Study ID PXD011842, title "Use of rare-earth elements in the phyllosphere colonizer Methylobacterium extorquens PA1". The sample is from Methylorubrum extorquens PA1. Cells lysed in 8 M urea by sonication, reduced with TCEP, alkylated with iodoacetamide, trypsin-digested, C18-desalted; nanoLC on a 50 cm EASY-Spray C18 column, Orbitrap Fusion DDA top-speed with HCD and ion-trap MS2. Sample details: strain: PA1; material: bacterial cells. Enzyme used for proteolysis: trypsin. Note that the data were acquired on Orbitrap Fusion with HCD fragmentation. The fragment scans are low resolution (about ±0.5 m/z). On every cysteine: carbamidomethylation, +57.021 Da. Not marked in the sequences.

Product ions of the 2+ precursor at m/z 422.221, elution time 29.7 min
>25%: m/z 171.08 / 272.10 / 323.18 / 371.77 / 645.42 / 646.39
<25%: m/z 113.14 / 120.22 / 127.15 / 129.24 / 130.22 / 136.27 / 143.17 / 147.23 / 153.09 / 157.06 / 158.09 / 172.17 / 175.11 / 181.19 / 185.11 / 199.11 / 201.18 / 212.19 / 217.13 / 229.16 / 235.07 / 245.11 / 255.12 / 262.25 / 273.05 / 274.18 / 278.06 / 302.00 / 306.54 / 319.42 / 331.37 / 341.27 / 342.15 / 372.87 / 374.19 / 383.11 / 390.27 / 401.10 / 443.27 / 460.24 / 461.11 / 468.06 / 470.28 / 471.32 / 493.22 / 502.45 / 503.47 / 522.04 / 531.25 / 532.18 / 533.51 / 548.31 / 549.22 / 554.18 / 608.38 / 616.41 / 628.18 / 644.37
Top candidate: TPPFEPR, very strong
Formula: C39H58N10O11
Calculated mass: 842.4287 Da
Backbone bonds with an ion: 6 of 6
Measured neutral mass: 842.427 Da
Stretches of unproven order: none
Peaks accounted for:
- y1-H2O, 157.06
- a2, 171.08
- y1, 175.11
- b2-H2O, 181.19
- b2, 199.11
- y2-NH3, 255.12
- y2, 272.10
- b3-H2O, 278.06
- y5++, 323.18
- y6++, 371.77
- y3, 401.10
- b4, 443.27
- y4-NH3, 531.25
- y4, 548.31
- y4 M+1, 549.22
- y5, 645.42
- y5 M+1, 646.39